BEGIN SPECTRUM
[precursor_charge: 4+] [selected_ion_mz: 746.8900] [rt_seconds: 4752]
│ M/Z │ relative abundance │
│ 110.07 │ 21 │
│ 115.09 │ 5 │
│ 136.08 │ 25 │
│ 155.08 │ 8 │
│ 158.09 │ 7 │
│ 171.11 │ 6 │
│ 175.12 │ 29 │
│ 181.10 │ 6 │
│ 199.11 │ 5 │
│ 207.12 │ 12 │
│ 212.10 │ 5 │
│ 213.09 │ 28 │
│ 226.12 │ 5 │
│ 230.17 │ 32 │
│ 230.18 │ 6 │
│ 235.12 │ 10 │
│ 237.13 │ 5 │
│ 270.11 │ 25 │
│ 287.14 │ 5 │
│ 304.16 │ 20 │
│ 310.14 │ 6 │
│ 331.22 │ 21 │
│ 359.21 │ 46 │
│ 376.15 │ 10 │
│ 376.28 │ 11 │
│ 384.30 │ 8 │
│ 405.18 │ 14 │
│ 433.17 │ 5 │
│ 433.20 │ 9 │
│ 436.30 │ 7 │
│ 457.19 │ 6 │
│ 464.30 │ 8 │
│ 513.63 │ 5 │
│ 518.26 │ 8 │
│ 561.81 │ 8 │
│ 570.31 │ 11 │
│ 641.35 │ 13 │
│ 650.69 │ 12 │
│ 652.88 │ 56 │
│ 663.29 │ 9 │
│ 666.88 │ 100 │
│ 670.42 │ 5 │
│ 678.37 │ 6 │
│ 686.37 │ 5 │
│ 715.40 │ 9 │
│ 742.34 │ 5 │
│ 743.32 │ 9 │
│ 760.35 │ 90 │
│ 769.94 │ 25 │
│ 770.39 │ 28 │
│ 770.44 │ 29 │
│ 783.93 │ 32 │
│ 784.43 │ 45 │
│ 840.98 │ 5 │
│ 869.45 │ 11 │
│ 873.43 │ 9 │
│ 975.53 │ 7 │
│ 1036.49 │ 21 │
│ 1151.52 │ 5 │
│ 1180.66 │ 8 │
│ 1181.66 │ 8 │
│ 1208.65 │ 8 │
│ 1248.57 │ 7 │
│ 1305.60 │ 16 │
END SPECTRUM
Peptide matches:
* (+229.16)-EPNAEVPRPIPHIGPDYIPTEEER, probability 99%
Precursor mass error: +2.2 ppm | Backbone bonds with an ion: 19 of 23 | Protein match: OCIA domain-containing protein 1 (OCIAD1, Q9NX40) | Protein's organism: Homo sapiens | Neutral mass: 2983.531 Da
Peak assignments:
b10²⁺ 666.88
y6 760.35
b1 359.21
b12²⁺ 13C 784.43
whole tag 230.17
b12²⁺ 783.93
y1 175.12
int(PD) 213.09
b5 770.39
int(GPD) 270.11
immonium Y 136.08
immonium H 110.07
a1 331.22
y8 1036.49
y2 304.16
y11 1305.60
b4 641.35
int(PH-CO) 207.12
b6 869.45
b3 570.31
int(PDY) 376.15
int(PH) 235.12
y7 873.43
y3 433.20
b11²⁺ 715.40
y5 663.29
y6-NH3 743.32
b8²⁺ 561.81
int(GP) 155.08
int(PRPI) 464.30
y1-NH3 158.09
y10 1248.57
int(IG) 171.11
int(PT-H2O) 181.10
int(PTEE) 457.19
y9 1151.52
y6-H2O 742.34
int(PN) 212.10
y2-NH3 287.14
int(PT) 199.11
int(GPDY) 433.17

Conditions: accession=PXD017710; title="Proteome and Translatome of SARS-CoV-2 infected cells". Organism: Homo sapiens. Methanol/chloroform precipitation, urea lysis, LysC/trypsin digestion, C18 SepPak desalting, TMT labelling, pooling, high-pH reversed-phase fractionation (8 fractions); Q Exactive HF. Recorded for this sample: run type: fraction series; material: cells; fraction: 2. The protease used was trypsin. Mass spectrometer Q Exactive HF, fragmentation HCD.